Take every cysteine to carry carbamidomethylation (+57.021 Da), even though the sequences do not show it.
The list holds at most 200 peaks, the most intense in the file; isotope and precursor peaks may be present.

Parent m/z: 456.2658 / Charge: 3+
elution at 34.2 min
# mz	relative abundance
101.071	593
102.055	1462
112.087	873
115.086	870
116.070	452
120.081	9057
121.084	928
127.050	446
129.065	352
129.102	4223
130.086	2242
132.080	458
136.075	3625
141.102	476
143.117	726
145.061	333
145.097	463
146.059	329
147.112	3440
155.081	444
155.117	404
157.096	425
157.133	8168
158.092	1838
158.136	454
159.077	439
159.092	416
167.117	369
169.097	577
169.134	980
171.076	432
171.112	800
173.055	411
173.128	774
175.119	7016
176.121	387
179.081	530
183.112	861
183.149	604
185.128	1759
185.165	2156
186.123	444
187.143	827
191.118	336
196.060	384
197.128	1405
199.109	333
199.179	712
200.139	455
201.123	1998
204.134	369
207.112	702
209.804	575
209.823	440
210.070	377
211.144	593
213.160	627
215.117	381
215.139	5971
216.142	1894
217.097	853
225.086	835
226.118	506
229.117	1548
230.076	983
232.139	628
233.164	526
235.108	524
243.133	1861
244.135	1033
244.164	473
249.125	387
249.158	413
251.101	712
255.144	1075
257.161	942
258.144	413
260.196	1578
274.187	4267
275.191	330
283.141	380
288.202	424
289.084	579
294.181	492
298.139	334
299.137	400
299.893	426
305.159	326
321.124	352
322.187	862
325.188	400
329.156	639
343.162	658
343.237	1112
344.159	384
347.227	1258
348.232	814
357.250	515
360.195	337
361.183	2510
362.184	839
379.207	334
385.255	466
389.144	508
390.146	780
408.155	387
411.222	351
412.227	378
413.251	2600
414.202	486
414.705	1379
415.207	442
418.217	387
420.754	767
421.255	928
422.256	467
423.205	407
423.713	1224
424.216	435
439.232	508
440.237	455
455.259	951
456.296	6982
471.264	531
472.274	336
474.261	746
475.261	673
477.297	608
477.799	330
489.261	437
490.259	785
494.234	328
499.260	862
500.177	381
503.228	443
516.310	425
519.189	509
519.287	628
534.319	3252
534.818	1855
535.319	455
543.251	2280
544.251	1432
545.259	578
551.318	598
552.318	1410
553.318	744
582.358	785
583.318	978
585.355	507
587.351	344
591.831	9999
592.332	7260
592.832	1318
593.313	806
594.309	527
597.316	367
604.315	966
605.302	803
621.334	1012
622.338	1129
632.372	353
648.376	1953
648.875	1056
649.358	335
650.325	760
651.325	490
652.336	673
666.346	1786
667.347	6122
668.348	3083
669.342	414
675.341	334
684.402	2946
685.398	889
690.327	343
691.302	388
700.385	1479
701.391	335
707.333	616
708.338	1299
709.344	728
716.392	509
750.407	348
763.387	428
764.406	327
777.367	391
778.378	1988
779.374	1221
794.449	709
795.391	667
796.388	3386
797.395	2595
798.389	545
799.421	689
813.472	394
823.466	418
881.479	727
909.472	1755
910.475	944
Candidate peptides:
#1 ALDNIRPALEVR	very high
Chemical formula: C59H103N19O18
Bond coverage: 10 of 11
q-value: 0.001
Measured neutral mass: 1365.776 Da
Residues whose order the peaks leave open: L9-E10
Marked peaks:
102.055	E immonium
112.087	R-NH3 immonium
157.133	a_2
158.092	y_1-NH3
158.136	a_2 iso1
167.117	b_2-H2O
175.119	y_1
176.121	y_1 iso1
185.128	b_2
257.161	y_2-NH3
274.187	y_2
275.191	y_2 iso1
294.181	y_5²⁺
343.162	internal LDN
411.222	internal PALE
414.202	b_4
420.754	y_7²⁺
477.297	y_8²⁺
477.799	y_8²⁺ iso1
499.260	internal DNIR
516.310	y_4
534.319	y_9²⁺
534.818	y_9²⁺ iso1
535.319	y_9²⁺ iso2
583.318	y_10-NH3²⁺
587.351	y_5
591.831	y_10²⁺
592.332	y_10²⁺ iso1
592.832	y_10²⁺ iso2
648.376	y_11²⁺
648.875	y_11²⁺ iso1
684.402	y_6

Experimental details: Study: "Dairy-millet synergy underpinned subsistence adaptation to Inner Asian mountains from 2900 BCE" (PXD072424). The proteins had been digested by trypsin. Run on Q Exactive HF.